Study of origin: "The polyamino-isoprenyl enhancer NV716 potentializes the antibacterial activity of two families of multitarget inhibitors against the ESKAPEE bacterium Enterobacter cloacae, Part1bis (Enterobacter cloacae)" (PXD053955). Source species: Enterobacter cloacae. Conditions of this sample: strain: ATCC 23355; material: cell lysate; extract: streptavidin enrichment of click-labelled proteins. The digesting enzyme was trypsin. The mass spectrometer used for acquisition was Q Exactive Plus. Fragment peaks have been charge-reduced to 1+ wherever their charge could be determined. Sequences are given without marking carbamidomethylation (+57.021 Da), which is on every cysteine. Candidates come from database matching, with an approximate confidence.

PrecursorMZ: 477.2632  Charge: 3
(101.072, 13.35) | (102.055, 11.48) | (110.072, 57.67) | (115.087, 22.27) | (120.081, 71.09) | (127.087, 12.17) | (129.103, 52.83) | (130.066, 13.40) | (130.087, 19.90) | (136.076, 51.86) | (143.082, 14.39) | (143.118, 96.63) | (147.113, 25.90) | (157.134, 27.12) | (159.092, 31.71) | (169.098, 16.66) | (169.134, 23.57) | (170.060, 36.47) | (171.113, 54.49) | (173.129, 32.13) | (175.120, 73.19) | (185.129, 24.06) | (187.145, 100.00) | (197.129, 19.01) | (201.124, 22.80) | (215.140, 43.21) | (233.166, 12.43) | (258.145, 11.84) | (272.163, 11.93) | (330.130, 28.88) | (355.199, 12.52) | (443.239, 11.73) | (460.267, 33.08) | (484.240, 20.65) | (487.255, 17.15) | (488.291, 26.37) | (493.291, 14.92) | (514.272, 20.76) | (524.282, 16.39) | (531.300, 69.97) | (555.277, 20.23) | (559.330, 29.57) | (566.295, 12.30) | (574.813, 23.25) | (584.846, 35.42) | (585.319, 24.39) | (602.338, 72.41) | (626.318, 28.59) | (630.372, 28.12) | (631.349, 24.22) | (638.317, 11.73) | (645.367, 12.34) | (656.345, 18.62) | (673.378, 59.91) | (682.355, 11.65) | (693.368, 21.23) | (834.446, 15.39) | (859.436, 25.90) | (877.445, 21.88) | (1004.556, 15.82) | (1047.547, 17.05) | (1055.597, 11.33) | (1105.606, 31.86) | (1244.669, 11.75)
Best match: TLEAASALAAANK[Carbamyl]R
Estimated confidence: 0.40
Peak assignments:
ion	m/z
immonium E	102.055
y1	175.120
a2	187.145
b2-H2O	197.129
b2	215.140
int SAL	272.163
y3-NH3	443.239
y3	460.267
y4-NH3	514.272
y4	531.300
b6-H2O	555.277
y5-NH3	585.319
y5	602.338
b7-H2O	626.318
y6-NH3	656.345
y6	673.378